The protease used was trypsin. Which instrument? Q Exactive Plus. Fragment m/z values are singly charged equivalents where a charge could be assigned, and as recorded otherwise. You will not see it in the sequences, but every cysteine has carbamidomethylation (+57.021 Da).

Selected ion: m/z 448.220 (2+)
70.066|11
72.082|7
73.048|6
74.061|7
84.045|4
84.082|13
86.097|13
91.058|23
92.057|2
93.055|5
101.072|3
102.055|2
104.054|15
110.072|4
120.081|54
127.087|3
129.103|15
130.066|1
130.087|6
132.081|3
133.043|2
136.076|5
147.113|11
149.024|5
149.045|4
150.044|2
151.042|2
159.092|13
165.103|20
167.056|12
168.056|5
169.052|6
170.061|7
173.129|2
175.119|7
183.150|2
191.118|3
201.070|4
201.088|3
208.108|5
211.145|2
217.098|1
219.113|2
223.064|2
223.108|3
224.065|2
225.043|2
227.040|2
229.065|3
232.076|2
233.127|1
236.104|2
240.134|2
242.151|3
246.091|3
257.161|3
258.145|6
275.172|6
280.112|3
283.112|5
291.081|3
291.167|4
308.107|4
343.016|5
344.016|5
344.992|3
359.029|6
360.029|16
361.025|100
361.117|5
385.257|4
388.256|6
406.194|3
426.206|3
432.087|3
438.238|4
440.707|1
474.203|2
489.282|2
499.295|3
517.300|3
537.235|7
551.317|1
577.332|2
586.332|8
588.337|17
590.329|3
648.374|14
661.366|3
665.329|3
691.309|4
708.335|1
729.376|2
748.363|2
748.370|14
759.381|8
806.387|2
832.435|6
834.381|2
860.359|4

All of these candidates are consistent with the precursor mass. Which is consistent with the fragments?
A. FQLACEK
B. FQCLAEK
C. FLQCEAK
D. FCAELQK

FCAELQK, candidate D.

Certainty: confident, 99%
Ions assigned:
Imm-E-H2O	84.045
Imm-K-NH3	84.082
Imm-L/I	86.097
Imm-Q	101.072
Imm-E	102.055
Imm-F	120.081
y_1-H2O	129.103
y_1-NH3	130.087
Imm-C(cam)	133.043
y_1	147.113
y_2-H2O	257.161
y_2-NH3	258.145
y_2	275.172
a_2	280.112
b_2	308.107
int(CAE)	361.117
y_3	388.256
int(CAEL)	474.203
y_4	517.300
y_5	588.337
y_6	748.363